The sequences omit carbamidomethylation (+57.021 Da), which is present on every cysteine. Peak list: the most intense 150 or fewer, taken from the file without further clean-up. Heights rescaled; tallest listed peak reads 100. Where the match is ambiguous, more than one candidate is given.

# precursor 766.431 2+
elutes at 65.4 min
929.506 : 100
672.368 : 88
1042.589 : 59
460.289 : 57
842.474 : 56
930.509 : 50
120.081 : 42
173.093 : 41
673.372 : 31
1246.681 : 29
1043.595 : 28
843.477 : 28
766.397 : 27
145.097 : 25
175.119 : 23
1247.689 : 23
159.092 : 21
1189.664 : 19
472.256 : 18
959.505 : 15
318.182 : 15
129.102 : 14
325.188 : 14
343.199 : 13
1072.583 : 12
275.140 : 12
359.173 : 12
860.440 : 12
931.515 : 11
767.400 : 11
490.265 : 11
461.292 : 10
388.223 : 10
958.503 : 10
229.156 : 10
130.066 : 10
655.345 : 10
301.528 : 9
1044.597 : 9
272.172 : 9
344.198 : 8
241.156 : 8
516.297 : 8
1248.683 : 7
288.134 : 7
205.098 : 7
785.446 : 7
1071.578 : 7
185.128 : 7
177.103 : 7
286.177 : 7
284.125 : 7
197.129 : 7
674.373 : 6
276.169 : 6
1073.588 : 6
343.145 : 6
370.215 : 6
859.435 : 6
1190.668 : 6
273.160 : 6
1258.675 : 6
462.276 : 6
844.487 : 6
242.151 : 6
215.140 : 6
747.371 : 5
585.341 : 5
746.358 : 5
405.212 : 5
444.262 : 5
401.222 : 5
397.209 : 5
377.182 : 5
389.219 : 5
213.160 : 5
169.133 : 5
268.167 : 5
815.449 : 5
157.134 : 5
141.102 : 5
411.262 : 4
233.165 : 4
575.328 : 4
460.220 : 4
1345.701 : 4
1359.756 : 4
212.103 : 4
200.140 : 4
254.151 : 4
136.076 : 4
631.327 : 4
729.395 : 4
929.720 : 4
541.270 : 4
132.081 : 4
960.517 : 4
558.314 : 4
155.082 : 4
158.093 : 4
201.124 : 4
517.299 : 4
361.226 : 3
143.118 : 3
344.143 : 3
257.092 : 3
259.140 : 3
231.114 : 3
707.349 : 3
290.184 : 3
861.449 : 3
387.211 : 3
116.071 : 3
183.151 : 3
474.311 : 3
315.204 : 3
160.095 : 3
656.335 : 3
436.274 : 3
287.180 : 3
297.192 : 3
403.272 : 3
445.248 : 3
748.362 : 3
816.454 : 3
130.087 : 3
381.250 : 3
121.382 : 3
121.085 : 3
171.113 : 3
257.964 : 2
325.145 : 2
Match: TALGFLSGIPDALTR, probability 99%
Modified residues: none
Elemental formula: C69H114N18O21
Calculated mass: 1530.8406 Da
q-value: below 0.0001
Residues the ladder does not order: T1-A2, P10-D11, A12-L13
Annotation:
* 175.12 = y1+
* 276.17 = y2+
* 460.29 = y4+
* 672.37 = y6+
* 785.45 = y7+
* 842.47 = y8+
* 929.51 = y9+
* 1042.59 = y10+
* 1189.66 = y11+
* 1246.68 = y12+
* 1359.76 = y13+
* 173.09 = b2+
* 286.18 = b3+
* 343.20 = b4+
* 490.27 = b5+
* 158.09 = y1-NH3+
* 259.14 = y2-NH3+
* 655.35 = y6-NH3+
* 155.08 = b2-H2O+
* 268.17 = b3-H2O+
* 325.19 = b4-H2O+
* 472.26 = b5-H2O+
* 585.34 = b6-H2O+
* 729.40 = b8-H2O+
* 145.10 = a2+
* 315.20 = a4+
* 143.12 = internal LG-CO
* 157.13 = internal AL-CO
* 171.11 = internal LG
* 177.10 = internal GF-CO
* 185.13 = internal AL
* 197.13 = internal LT-H2O
* 201.12 = internal LS
* 205.10 = internal GF
* 215.14 = internal LT
* 242.15 = internal ALG
* 284.13 = internal PDA
* 318.18 = internal LGF
* 389.22 = internal ALGF
* 397.21 = internal IPDA
* 405.21 = internal GFLS
* 120.08 = immonium F
* 121.09 = immonium F M+1
* 287.18 = b3+ M+1
* 461.29 = y4+ M+1
* 673.37 = y6+ M+1
* 674.37 = y6+ M+2
* 843.48 = y8+ M+1
* 844.49 = y8+ M+2
* 930.51 = y9+ M+1
* 931.52 = y9+ M+2
* 1043.60 = y10+ M+1
* 1044.60 = y10+ M+2
* 1190.67 = y11+ M+1
* 1247.69 = y12+ M+1
* 1248.68 = y12+ M+2

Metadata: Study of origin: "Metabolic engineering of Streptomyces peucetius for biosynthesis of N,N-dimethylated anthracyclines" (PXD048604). Sample species: Streptomyces peucetius subsp. caesius. Proteolysis: trypsin. The peptide ions were fragmented by HCD; the mass spectrometer was Q Exactive HF.